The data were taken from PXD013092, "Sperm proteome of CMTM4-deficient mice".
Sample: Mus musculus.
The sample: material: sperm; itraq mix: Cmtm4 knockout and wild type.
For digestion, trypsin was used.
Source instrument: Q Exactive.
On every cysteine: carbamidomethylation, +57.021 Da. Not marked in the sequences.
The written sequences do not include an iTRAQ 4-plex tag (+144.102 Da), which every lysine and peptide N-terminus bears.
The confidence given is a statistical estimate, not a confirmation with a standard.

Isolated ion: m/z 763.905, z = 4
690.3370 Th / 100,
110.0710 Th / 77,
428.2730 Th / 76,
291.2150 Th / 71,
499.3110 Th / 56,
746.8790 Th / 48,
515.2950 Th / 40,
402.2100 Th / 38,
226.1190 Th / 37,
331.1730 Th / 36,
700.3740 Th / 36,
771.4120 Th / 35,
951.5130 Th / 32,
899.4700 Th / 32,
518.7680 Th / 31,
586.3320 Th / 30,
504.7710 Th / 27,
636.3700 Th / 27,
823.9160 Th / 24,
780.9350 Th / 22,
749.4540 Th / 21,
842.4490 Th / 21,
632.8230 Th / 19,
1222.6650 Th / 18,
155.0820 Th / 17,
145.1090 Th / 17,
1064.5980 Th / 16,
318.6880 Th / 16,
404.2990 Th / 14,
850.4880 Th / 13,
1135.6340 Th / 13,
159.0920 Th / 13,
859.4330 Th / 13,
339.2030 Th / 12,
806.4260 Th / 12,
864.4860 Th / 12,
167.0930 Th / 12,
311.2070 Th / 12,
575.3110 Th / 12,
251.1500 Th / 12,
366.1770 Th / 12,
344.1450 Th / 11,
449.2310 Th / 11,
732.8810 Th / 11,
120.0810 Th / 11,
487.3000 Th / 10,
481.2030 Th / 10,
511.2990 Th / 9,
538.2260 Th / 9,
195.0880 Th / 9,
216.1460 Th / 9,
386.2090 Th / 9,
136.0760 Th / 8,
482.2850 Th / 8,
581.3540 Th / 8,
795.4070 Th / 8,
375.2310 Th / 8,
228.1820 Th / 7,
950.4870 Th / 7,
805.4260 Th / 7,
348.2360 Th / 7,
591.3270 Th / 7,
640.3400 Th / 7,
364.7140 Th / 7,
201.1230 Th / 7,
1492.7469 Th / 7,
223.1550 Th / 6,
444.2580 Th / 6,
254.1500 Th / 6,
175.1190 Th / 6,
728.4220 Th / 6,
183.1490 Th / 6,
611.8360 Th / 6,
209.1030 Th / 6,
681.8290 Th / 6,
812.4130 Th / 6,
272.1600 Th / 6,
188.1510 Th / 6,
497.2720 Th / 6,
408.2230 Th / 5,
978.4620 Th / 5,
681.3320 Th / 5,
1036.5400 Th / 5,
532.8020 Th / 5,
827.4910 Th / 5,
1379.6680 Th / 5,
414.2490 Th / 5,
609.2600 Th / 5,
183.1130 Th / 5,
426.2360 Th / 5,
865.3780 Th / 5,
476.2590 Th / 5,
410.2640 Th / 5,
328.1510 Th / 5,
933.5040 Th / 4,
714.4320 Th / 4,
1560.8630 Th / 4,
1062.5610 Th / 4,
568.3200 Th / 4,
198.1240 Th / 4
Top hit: ADALANAAGHLDDLPGALSALSDLHAHK, probability 0.99
PTMs: only the fixed ones | Calculated mass: 3051.5981 Da | Precursor neutral mass: 3051.591 Da | Order not fixed by the main ion series: none
Peak identities: immonium H (110.0710), tag ion (145.1090), internal PG (155.0820), internal GH-28 (167.0930), internal LS-18 (183.1130), a1 (188.1510), internal GH (195.0880), internal LS (201.1230), internal HA (209.1030), b1 (216.1460), internal HL-28 (223.1550), internal PGA (226.1190), internal HL (251.1500), internal ALS-18 (254.1500), internal ALS (272.1600), y1 (291.2150), y4^2+ (318.6880), b2 (331.1730), internal LPGA (339.2030), internal LDD (344.1450), internal HLD (366.1770), y5^2+ (375.2310), b3 (402.2100), y10^3+ (408.2230), y2-18 (410.2640), internal PGALS (426.2360), y2 (428.2730), y7^2+ (476.2590), internal HLDD (481.2030), y3-17 (482.2850), a4 (487.3000), internal PGALSA (497.2720), y3 (499.3110), b4 (515.2950), b10^2+ (518.7680), y8^2+ (532.8020), y9^2+ (568.3200), b11^2+ (575.3110), b5 (586.3320), y10^2+ (611.8360), b12^2+ (632.8230), y4 (636.3700), b13-18^2+ (681.3320), b13-17^2+ (681.8290), b13^2+ (690.3370), b6 (700.3740), b14^2+ (746.8790), y5 (749.4540), b7 (771.4120), y14^2+ (780.9350), b15^2+ (795.4070), b16^2+ (823.9160), b8 (842.4490), b17^2+ (859.4330), y6 (864.4860), b9 (899.4700), y7-18 (933.5040), b19-18^2+ (950.4870), y7 (951.5130), y8 (1064.5980), y9 (1135.6340), y10 (1222.6650), b13 (1379.6680), b14 (1492.7469), y14 (1560.8630)